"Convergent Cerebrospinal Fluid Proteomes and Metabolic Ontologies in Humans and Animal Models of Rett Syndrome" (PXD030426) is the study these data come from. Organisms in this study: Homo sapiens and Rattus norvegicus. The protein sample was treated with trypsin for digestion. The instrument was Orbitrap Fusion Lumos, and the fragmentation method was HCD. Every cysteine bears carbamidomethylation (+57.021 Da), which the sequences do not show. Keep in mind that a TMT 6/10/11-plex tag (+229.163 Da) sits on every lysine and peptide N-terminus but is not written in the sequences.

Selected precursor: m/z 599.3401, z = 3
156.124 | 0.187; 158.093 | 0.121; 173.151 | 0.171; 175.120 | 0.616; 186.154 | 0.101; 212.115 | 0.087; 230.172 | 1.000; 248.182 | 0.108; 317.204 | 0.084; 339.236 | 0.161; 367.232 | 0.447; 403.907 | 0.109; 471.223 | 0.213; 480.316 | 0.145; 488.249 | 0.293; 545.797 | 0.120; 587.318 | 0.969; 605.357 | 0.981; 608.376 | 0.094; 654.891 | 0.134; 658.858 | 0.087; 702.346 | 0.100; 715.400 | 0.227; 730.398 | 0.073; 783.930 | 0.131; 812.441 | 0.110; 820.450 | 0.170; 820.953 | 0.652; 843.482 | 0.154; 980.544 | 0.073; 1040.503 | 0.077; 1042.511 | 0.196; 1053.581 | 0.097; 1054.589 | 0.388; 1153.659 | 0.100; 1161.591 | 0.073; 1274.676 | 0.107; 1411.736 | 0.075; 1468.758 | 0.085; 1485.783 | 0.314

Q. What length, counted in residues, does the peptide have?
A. Its length is 11 residues.

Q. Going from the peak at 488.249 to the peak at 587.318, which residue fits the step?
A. That is a gap of 99.069, so it matches valine (V) (residue mass 99.068).

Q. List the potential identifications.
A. HIQKEDVPSER
How sure: very high

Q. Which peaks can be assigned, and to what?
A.
- y1-NH3, 158.093
- y1, 175.120
- cleaved tag, 230.172
- a1, 339.236
- b1, 367.232
- y4-NH3, 471.223
- b2, 480.316
- y4, 488.249
- y5, 587.318
- b6^2, 605.357
- b3, 608.376
- b7^2, 654.891
- y9^2, 658.858
- y6, 702.346
- y10^2, 715.400
- internal-QKED, 730.398

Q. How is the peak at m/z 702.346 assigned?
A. The peak at m/z 702.346 is the ion y6, which here means the last 6 residues (DVPSER), charge 1+.

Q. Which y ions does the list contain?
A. y1, y4, y5, y6, y9 and y10.

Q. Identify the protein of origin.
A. Alpha-S1-casein (CSN1S1, P02662, Bos taurus), residues 95 to 105.

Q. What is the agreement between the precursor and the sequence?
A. m/z (calc) = 599.3404; error = -0.5 ppm.